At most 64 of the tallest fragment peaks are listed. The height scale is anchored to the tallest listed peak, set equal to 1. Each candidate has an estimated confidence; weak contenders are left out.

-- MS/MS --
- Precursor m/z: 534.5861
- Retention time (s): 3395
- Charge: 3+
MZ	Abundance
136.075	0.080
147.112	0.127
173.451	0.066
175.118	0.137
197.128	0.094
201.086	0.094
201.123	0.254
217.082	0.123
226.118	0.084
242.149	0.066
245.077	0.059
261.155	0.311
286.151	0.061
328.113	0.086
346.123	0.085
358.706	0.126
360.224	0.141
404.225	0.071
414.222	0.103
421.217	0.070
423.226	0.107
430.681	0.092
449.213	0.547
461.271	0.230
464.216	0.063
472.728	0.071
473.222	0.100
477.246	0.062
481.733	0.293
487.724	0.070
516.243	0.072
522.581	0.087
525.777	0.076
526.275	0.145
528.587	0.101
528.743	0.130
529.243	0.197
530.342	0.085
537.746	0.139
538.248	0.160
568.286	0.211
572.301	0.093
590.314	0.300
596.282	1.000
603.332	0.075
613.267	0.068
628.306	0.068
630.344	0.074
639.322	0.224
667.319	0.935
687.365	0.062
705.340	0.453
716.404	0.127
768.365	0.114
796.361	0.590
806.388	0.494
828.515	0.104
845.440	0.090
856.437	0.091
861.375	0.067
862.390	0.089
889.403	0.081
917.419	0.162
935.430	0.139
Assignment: REYFAETDETVNK (99%)
Modifications: none
Mass error: -0.3 ppm
Bond coverage: 11 of 12
Precursor neutral mass: 1600.736 Da
Ion assignments: 136.08: Y immonium, 147.11: y1, 201.09: internal-AE, 201.12: internal-TV, 217.08: internal-TD, 245.08: internal-DE, 261.16: y2, 286.15: b2, 328.11: internal-ETD-H2O, 346.12: internal-ETD, 360.22: y3, 421.22: a3, 449.21: b3, 461.27: y4, 528.59: precursor-H2O(3+), 568.29: a4, 572.30: y5-H2O, 590.31: y5, 596.28: b4, 639.32: a5, 667.32: b5, 705.34: y6, 768.37: a6, 796.36: b6, 806.39: y7, 917.42: y8-H2O, 935.43: y8

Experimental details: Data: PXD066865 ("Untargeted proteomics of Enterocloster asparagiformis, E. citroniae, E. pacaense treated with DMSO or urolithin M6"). Proteolysis was carried out with trypsin. Acquisition instrument: Orbitrap Fusion.